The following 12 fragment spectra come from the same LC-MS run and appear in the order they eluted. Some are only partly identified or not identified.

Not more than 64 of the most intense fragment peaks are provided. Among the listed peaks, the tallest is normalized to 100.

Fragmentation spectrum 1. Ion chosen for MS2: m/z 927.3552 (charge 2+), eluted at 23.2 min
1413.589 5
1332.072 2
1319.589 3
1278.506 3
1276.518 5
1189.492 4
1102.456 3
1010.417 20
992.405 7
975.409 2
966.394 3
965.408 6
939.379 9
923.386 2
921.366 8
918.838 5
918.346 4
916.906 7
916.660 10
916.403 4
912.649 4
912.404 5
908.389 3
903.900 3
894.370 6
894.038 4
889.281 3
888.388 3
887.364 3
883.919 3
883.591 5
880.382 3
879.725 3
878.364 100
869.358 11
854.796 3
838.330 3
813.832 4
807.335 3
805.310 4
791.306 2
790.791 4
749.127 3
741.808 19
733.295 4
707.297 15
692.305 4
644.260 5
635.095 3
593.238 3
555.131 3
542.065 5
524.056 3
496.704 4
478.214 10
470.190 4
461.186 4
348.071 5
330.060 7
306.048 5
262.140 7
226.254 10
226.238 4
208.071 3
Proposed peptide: SWS[Phospho]HSSHASDVDSEDK
ID confidence: probable
Alternatives: S[Phospho]WSHSSHASDVDSEDK (outside chance)
Mods: phosphorylation on S3
Error: +3.1 ppm
Peak annotations (first sequence): y(2) = 262.140 | y(4) = 478.214 | y(5) = 593.238 | y(6) = 692.305 | y(7) = 807.335 | y(8) = 894.370 | y(9) = 965.408 | y(10) = 1102.456 | y(11) = 1189.492 | y(12) = 1276.518 | y(13) = 1413.589 | y(13)^2 = 707.297 | y(14)^2 = 790.791 | b(7) = 889.281 | y(4)-NH3 = 461.186 | y(14)-H3PO4^2 = 741.808 | b(12)-H3PO4 = 1278.506 | b(15)-H3PO4^2 = 805.310 | precursor-H3PO4^2 = 878.364 | precursor-H2O^2 = 918.346 | precursor-NH3^2 = 918.838

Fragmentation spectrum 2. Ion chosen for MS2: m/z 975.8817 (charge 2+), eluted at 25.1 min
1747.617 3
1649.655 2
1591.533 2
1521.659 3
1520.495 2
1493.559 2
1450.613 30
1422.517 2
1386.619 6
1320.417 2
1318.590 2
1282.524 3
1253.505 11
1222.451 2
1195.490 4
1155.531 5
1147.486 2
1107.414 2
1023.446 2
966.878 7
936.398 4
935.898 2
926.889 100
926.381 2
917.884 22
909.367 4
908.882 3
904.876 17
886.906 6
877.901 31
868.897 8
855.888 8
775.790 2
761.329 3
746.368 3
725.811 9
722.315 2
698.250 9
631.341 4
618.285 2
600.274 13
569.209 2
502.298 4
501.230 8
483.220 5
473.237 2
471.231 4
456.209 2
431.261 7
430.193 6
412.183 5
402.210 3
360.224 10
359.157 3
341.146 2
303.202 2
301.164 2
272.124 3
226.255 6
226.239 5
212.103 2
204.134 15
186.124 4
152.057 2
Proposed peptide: SGRTS[Phospho]EPNS[Phospho]EDEAAGVGK
ID confidence: probable
Alternatives: nothing close
Mods: phosphorylation on S5 and phosphorylation on S9
Error: +4.3 ppm
Peak annotations: y(2) = 204.134 | y(3) = 303.202 | y(4) = 360.224 | y(5) = 431.261 | y(6) = 502.298 | y(7) = 631.341 | y(8) = 746.368 | y(12) = 1253.505 | b(3) = 301.164 | b(4) = 402.210 | b(5) = 569.209 | b(6) = 698.250 | b(11) = 1320.417 | b(13) = 1520.495 | b(14) = 1591.533 | b(16) = 1747.617 | y(2)-H2O = 186.124 | y(12)-H3PO4 = 1155.531 | b(5)-H3PO4 = 471.231 | b(6)-H3PO4 = 600.274 | b(10)-H3PO4 = 1107.414 | b(13)-H3PO4 = 1422.517 | b(14)-H3PO4 = 1493.559 | b(15)-H3PO4^2 = 775.790 | b(16)-H3PO4 = 1649.655 | precursor-H3PO4^2 = 926.889 | precursor-H2O^2 = 966.878 | int PN = 212.103 | int EAA = 272.124 | int EPN = 341.146

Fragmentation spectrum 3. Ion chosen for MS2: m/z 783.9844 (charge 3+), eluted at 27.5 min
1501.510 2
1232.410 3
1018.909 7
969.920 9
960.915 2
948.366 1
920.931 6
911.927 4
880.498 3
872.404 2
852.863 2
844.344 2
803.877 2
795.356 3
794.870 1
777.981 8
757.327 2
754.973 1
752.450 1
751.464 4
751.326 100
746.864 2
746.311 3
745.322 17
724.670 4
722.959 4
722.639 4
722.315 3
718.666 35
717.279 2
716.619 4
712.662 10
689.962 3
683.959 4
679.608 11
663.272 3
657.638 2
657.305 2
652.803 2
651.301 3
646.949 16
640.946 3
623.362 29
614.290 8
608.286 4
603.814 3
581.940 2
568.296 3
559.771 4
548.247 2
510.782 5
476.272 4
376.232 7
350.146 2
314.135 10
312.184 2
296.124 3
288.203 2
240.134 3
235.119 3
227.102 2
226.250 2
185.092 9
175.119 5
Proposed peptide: SPEPHDS[Phospho]SEADS[Phospho]AEKPTHIR
ID confidence: uncertain
Alternatives: SPEPHDSS[Phospho]EADS[Phospho]AEKPTHIR (outside chance)
Peak annotations (first sequence): y(1) = 175.119 | y(2) = 288.203 | y(5) = 623.362 | y(5)^2 = 312.184 | y(6) = 751.464 | y(6)^2 = 376.232 | y(7) = 880.498 | y(8)^2 = 476.272 | y(9)^2 = 559.771 | y(11)^2 = 652.803 | y(14)^2 = 844.344 | y(17)^2 = 1018.909 | y(17)^3 = 679.608 | y(19)^3 = 754.973 | b(2) = 185.092 | b(3) = 314.135 | b(5) = 548.247 | b(6) = 663.272 | b(11) = 1232.410 | y(9)-H3PO4^2 = 510.782 | y(10)-H3PO4^2 = 568.296 | y(11)-H3PO4^2 = 603.814 | y(14)-H3PO4^2 = 795.356 | y(15)-H3PO4^2 = 852.863 | y(17)-H3PO4^2 = 969.920 | b(3)-H2O = 296.124 | b(9)-H3PO4 = 948.366 | b(14)-H3PO4 = 1501.510 | precursor-H3PO4^3 = 751.326 | precursor-H2O^3 = 777.981 | int PE = 227.102 | int PH = 235.119 | int PHD = 350.146

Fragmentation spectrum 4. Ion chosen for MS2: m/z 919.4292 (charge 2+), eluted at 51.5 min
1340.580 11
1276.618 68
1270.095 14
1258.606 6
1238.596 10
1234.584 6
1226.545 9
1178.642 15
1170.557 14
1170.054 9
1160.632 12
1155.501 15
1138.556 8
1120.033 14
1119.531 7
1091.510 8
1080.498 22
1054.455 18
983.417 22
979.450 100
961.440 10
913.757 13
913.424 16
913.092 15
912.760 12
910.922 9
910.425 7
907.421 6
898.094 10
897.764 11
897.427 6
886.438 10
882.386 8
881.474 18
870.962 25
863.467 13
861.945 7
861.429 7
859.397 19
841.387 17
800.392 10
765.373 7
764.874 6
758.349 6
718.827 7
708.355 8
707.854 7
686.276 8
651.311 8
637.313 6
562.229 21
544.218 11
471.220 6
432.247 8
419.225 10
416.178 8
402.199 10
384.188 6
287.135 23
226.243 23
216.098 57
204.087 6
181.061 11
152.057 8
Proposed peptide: ISNSC[Carbamidomethyl]PVTPPVSS[Phospho]PTSK
ID confidence: uncertain
Alternatives: ISNSC[Carbamidomethyl]PVTPPVS[Phospho]SPTSK (outside chance); ISNSC[Carbamidomethyl]PVTPPVSSPTS[Phospho]K (outside chance)
Organism: Arabidopsis thaliana
Peak annotations (first sequence): y(4) = 432.247 | y(6) = 686.276 | y(9) = 979.450 | y(10) = 1080.498 | y(12) = 1276.618 | y(13)^2 = 718.827 | b(4) = 402.199 | b(5) = 562.229 | b(7) = 758.349 | b(8) = 859.397 | y(9)-H3PO4 = 881.474 | y(9)-H2O = 961.440 | y(12)-H3PO4 = 1178.642 | y(12)-H2O = 1258.606 | b(4)-H2O = 384.188 | b(5)-H2O = 544.218 | b(8)-H2O = 841.387 | precursor-H2O^2 = 910.425 | precursor-H2O^2 isotope = 910.922
Looks chimeric with: SQAETGEIKGHYLNATAGTC[Carbamidomethyl]EEM[Oxidation]IK, charge 3, m/z 918.77; its peaks: b(2) = 216.098 | b(3) = 287.135 | b(4) = 416.178 | y(8) = 983.417 | y(9) = 1054.455 | b(11) = 1138.556 | y(10) = 1155.501 | y(11) = 1226.545 | y(12) = 1340.580

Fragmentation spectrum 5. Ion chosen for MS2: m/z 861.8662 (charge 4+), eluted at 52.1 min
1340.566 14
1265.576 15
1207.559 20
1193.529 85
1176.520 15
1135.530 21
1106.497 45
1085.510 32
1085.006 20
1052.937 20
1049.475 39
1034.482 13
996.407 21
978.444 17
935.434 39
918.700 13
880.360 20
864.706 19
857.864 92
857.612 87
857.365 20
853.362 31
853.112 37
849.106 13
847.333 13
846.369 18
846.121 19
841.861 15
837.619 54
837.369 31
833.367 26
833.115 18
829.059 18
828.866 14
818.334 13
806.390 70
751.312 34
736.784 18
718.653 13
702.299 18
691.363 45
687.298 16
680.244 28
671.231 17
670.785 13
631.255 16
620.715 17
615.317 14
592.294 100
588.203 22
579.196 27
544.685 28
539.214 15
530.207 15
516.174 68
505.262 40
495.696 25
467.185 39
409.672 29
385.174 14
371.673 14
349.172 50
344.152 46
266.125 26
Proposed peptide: HQHSQS[Phospho]MDGSTTIKPEM[Oxidation]LM[Oxidation]SGNEDVSGVDSK
ID confidence: uncertain
Alternatives: HQHS[Phospho]QSMDGSTTIKPEM[Oxidation]LM[Oxidation]SGNEDVSGVDSK (uncertain)
Peak annotations (first sequence): y(3) = 349.172 | y(5) = 505.262 | y(6) = 592.294 | y(7) = 691.363 | y(8) = 806.390 | y(9) = 935.434 | y(10) = 1049.475 | y(11) = 1106.497 | y(12) = 1193.529 | y(13) = 1340.566 | y(13)^2 = 670.785 | y(19)^2 = 1034.482 | y(20)^2 = 1085.006 | y(21)^2 = 1135.530 | y(23)^2 = 1207.559 | b(2) = 266.125 | b(8)^2 = 516.174 | b(9)^2 = 544.685 | b(10)^2 = 588.203 | b(17)^2 = 996.407 | b(18)^2 = 1052.937 | b(18)^3 = 702.299 | b(19)^3 = 751.312 | b(23)^3 = 880.360 | b(24)^3 = 918.700 | b(3)-H2O = 385.174 | b(6)-H3PO4 = 687.298 | b(6)-H3PO4^2 = 344.152 | b(7)-H3PO4 = 818.334 | b(7)-H3PO4^2 = 409.672 | b(8)-H3PO4^2 = 467.185 | b(9)-H3PO4^2 = 495.696 | b(10)-H3PO4^2 = 539.214 | b(10)-H2O^2 = 579.196 | b(12)-H2O^2 = 680.244 | b(13)-H2O^2 = 736.784 | precursor-H3PO4^4 = 837.369 | precursor-H2O^4 = 857.365 | precursor-NH3^4 = 857.612 | precursor-H3PO4^4 isotope = 837.619 | precursor-NH3^4 isotope = 857.864 | y(20)^2 isotope = 1085.510

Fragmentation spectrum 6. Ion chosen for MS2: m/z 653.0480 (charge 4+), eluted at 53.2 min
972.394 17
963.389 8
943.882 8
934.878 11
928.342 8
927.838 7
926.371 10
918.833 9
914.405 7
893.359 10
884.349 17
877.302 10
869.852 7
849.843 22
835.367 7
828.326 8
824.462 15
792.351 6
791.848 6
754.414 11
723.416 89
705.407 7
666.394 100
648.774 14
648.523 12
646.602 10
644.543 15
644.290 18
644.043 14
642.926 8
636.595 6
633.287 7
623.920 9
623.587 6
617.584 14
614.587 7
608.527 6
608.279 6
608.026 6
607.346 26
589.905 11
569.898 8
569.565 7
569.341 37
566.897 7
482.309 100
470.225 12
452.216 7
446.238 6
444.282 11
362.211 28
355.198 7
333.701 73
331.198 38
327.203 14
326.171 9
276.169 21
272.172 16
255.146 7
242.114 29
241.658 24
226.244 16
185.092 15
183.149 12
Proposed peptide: SGPLDYSS[Phospho]SHKGGSGSNSTGPSPLPR
ID confidence: outside chance
Alternatives: SGPLDYSSS[Phospho]HKGGSGSNSTGPSPLPR (outside chance); SGPLDYS[Phospho]SSHKGGSGSNSTGPSPLPR (outside chance); SGPLDYSSSHKGGS[Phospho]GSNSTGPSPLPR (outside chance)
Peak annotations (first sequence): y(2) = 272.172 | y(4) = 482.309 | y(4)^2 = 241.658 | y(5) = 569.341 | y(6) = 666.394 | y(6)^2 = 333.701 | y(7) = 723.416 | y(7)^2 = 362.211 | y(8) = 824.462 | b(3) = 242.114 | b(4) = 355.198 | b(5) = 470.225 | b(6) = 633.287 | b(17)^2 = 849.843 | b(17)^3 = 566.897 | b(18)^2 = 893.359 | b(19)^2 = 943.882 | b(20)^2 = 972.394 | y(2)-NH3 = 255.146 | y(5)-H2O^2 = 276.169 | y(7)-H2O = 705.407 | b(5)-H2O = 452.216 | b(18)-H2O^2 = 884.349 | b(19)-H2O^2 = 934.878 | b(20)-H2O^2 = 963.389 | a(4) = 327.203 | int PS = 185.092 | int PLD = 326.171

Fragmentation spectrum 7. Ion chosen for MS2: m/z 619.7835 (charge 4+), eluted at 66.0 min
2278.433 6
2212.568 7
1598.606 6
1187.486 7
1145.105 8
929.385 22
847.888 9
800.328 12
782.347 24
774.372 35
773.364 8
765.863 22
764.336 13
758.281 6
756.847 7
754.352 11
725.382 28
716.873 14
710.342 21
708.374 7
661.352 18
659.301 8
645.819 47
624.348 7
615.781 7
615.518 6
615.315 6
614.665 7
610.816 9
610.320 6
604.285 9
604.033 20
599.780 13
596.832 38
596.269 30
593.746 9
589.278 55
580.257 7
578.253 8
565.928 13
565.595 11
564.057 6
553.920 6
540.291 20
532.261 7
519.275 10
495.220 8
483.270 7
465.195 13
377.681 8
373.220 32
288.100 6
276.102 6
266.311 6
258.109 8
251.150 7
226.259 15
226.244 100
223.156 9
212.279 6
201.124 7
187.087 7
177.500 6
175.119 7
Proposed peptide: HIEDTWM[Oxidation]QELNANRPAT[Phospho]PTR
ID confidence: secure
Alternatives: nothing close
Mods: oxidation on M7 and phosphorylation on T17
Error: +1.9 ppm
Peak annotations: y(1) = 175.119 | y(3) = 373.220 | y(9)^2 = 532.261 | y(10)^2 = 589.278 | y(11)^2 = 645.819 | y(12)^2 = 710.342 | y(13)^2 = 774.372 | y(14)^2 = 847.888 | y(14)^3 = 565.595 | b(2) = 251.150 | b(4) = 495.220 | b(5) = 596.269 | b(6) = 782.347 | b(7) = 929.385 | b(7)^2 = 465.195 | b(9)^2 = 593.746 | y(6)-H3PO4 = 624.348 | y(9)-H3PO4^2 = 483.270 | y(10)-H3PO4^2 = 540.291 | y(11)-H3PO4^2 = 596.832 | y(12)-H3PO4^2 = 661.352 | y(13)-H3PO4^2 = 725.382 | y(13)-NH3^2 = 765.863 | b(5)-H2O = 578.253 | b(6)-H2O = 764.336 | a(2) = 223.156 | a(6) = 754.352 | int QE = 258.109 | int M[Oxidation]Q = 276.102 | y(14)^3 isotope = 565.928

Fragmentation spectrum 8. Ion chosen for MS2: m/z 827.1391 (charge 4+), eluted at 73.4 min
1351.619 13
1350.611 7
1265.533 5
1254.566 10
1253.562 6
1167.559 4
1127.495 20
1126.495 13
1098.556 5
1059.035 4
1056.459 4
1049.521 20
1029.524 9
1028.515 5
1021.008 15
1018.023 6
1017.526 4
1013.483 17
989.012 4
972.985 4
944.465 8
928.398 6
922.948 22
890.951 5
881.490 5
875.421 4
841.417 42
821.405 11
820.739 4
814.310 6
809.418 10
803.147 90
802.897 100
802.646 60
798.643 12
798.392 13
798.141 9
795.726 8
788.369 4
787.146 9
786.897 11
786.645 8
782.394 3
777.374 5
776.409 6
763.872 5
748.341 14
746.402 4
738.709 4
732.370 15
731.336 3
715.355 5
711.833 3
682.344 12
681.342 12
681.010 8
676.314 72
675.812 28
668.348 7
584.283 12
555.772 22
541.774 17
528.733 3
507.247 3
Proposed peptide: RGM[Oxidation]VSSGGPVS[Phospho]PGPVYPGGRPGAGGLM[Oxidation]PGMPGTR
ID confidence: uncertain
Alternatives: nothing close
Peak annotations: y(7) = 715.355 | y(18)^2 = 841.417 | y(19)^2 = 922.948 | y(21)^2 = 1021.008 | y(21)^3 = 681.010 | y(22)^2 = 1049.521 | y(23)^3 = 732.370 | b(8) = 748.341 | b(10) = 944.465 | b(13) = 1265.533 | b(15)^2 = 731.336 | y(8)-CH4SO = 798.392 | y(18)-CH4SO^2 = 809.418 | y(19)-CH4SO^2 = 890.951 | y(21)-CH4SO^2 = 989.012 | y(22)-CH4SO^2 = 1017.526 | b(11)-H3PO4 = 1013.483 | b(11)-H3PO4^2 = 507.247 | b(12)-H3PO4^2 = 555.772 | b(13)-H3PO4 = 1167.559 | b(13)-H3PO4^2 = 584.283 | b(15)-H3PO4^2 = 682.344 | b(16)-H3PO4^2 = 763.872 | precursor-H3PO4^4 = 802.646 | y(21)^3 isotope = 681.342 | precursor-H3PO4^4 isotope = 802.897 | precursor-H3PO4^4 2nd isotope = 803.147 | y(22)-CH4SO^2 isotope = 1018.023

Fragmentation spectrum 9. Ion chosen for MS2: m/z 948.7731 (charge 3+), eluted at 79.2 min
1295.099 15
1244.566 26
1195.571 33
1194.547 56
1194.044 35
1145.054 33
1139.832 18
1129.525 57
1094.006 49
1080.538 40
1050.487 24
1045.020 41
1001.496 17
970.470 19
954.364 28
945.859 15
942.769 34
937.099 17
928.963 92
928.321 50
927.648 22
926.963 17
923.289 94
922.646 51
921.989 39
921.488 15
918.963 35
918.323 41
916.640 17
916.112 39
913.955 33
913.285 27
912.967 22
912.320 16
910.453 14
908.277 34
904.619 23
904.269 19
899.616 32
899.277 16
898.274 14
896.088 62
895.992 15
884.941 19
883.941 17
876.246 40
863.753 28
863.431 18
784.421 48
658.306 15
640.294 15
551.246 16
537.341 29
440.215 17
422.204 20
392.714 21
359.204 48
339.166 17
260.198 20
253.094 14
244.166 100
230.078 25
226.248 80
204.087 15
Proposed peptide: TGPTTEASC[Carbamidomethyl]SSGGFNITRPIGAVGS[Phospho]PSR
ID confidence: favoured
Alternatives: TGPTTEASC[Carbamidomethyl]SS[Phospho]GGFNITRPIGAVGSPSR (outside chance)
Peak annotations (first sequence): y(3) = 359.204 | y(18)^2 = 926.963 | y(19)^2 = 970.470 | y(20)^2 = 1050.487 | y(21)^2 = 1094.006 | y(22)^2 = 1129.525 | y(23)^2 = 1194.044 | y(24)^2 = 1244.566 | y(25)^2 = 1295.099 | y(26)^3 = 896.088 | b(7) = 658.306 | y(19)-H3PO4^2 = 921.488 | y(20)-H3PO4^2 = 1001.496 | y(21)-H3PO4^2 = 1045.020 | y(22)-H3PO4^2 = 1080.538 | y(23)-H3PO4^2 = 1145.054 | y(24)-H3PO4^2 = 1195.571 | b(4)-H2O = 339.166 | b(5)-H2O = 440.215 | b(7)-H2O = 640.294 | precursor-H3PO4^3 = 916.112 | precursor-H2O^3 = 942.769 | y(23)^2 isotope = 1194.547

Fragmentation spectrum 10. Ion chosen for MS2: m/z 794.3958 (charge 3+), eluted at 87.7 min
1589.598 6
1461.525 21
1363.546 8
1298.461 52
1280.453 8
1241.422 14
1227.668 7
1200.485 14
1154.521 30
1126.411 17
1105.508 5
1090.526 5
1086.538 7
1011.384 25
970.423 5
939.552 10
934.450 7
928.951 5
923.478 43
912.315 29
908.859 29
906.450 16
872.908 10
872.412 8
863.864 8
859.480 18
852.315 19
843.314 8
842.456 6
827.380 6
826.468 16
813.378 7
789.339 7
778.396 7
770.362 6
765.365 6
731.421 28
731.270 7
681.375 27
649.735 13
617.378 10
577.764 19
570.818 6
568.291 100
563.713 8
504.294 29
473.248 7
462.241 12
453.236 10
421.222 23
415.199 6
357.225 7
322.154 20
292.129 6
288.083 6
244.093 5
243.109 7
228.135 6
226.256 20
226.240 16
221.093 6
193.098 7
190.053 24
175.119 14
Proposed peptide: KLTESPGLINSSPYEDGWM[Oxidation]IK
ID confidence: probable
Alternatives: nothing close
Mods: oxidation on M19
Error: +1.5 ppm
Peak annotations: y(6) = 765.365 | y(9) = 1154.521 | y(9)^2 = 577.764 | b(8) = 826.468 | b(9) = 939.552 | b(11)^2 = 570.818 | b(12) = 1227.668 | y(9)-CH4SO = 1090.526

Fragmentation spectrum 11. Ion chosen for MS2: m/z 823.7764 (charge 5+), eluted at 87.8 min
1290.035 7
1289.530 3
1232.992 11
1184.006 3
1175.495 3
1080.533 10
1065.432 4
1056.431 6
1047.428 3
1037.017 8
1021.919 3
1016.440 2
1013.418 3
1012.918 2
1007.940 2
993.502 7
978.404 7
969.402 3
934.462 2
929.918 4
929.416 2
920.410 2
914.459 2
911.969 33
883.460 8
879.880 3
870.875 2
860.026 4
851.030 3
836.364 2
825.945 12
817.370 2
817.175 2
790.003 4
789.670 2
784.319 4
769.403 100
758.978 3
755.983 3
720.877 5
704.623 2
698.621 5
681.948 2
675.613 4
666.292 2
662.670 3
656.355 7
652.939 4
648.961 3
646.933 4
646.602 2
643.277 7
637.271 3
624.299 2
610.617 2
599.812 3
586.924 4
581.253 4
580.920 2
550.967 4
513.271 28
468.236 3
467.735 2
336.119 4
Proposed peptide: FPS[Phospho]M[Oxidation]EKPQFDHQNSSVSSYGDLPELQRPETSPLDR
ID confidence: uncertain
Alternatives: FPSM[Oxidation]EKPQFDHQNS[Phospho]SVSSYGDLPELQRPETSPLDR (uncertain); FPSM[Oxidation]EKPQFDHQNSS[Phospho]VSSYGDLPELQRPETSPLDR (outside chance)
Peak annotations (first sequence): y(8) = 914.459 | y(10)^2 = 599.812 | y(11)^2 = 656.355 | y(12)^2 = 720.877 | y(13)^2 = 769.403 | y(13)^3 = 513.271 | y(14)^2 = 825.945 | y(14)^3 = 550.967 | y(15)^2 = 883.460 | y(16)^2 = 911.969 | y(17)^2 = 993.502 | y(17)^3 = 662.670 | y(18)^2 = 1037.017 | y(19)^2 = 1080.533 | b(16)^2 = 978.404 | b(17)^2 = 1021.919 | b(18)^2 = 1065.432 | b(21)^2 = 1232.992 | b(22)^2 = 1289.530 | b(22)^3 = 860.026 | b(14)-H3PO4^2 = 836.364 | b(15)-H3PO4^2 = 879.880 | b(16)-H3PO4^2 = 929.416 | b(16)-H2O^2 = 969.402 | b(17)-H2O^2 = 1012.918 | b(18)-H3PO4^2 = 1016.440 | b(18)-H2O^2 = 1056.431 | b(21)-H3PO4^2 = 1184.006 | int YGD = 336.119 | b(16)-H3PO4^2 isotope = 929.918 | b(17)-H2O^2 isotope = 1013.418 | b(22)^2 isotope = 1290.035

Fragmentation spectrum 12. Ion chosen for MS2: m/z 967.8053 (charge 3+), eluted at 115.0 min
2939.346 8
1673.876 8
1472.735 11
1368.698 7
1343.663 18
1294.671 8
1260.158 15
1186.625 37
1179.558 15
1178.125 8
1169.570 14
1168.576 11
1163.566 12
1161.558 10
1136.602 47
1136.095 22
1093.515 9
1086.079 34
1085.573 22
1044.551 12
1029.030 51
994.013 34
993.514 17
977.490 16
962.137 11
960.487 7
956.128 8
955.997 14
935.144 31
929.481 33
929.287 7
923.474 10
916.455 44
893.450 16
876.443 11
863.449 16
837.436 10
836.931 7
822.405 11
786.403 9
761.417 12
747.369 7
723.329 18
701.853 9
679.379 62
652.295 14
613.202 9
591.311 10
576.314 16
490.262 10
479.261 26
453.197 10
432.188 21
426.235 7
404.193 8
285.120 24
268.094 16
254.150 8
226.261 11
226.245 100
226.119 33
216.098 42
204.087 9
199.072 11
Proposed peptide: SQS[Phospho]FTTLAEALTVEDLAKPENPFNAK
ID confidence: secure
Alternatives: nothing close
Mods: phosphorylation on S3
Error: +3.3 ppm
Organism: Arabidopsis thaliana
Peak annotations: y(4) = 479.261 | y(5) = 576.314 | y(8) = 916.455 | y(9) = 1044.551 | y(13) = 1472.735 | y(14)^2 = 786.403 | y(15)^2 = 836.931 | y(18)^2 = 993.514 | y(19)^2 = 1029.030 | y(20)^2 = 1085.573 | y(21)^2 = 1136.095 | y(22)^2 = 1186.625 | y(23)^2 = 1260.158 | y(24)^2 = 1343.663 | b(2) = 216.098 | y(24)-H3PO4^2 = 1294.671 | b(2)-NH3 = 199.072 | b(3)-H3PO4 = 285.120 | b(4)-H3PO4 = 432.188 | b(5)-H2O = 613.202 | b(7)-H3PO4 = 747.369 | precursor-H3PO4^3 = 935.144 | precursor-NH3^3 = 962.137 | int AKPE = 426.235 | y(15)^2 isotope = 837.436 | y(18)^2 isotope = 994.013 | y(20)^2 isotope = 1086.079 | y(21)^2 isotope = 1136.602

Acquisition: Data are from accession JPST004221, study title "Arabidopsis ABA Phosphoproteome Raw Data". Species: Arabidopsis thaliana. Conditions of this sample: strain: Col-0; genotype: wild type; material: shoot; treatment: abscisic acid (ABA); dose: 50 µM; time: 90 min; extract: phosphopeptide enrichment (HAMMOC). The proteins had been digested by trypsin. Fragmentation: HCD; instrument: Q Exactive.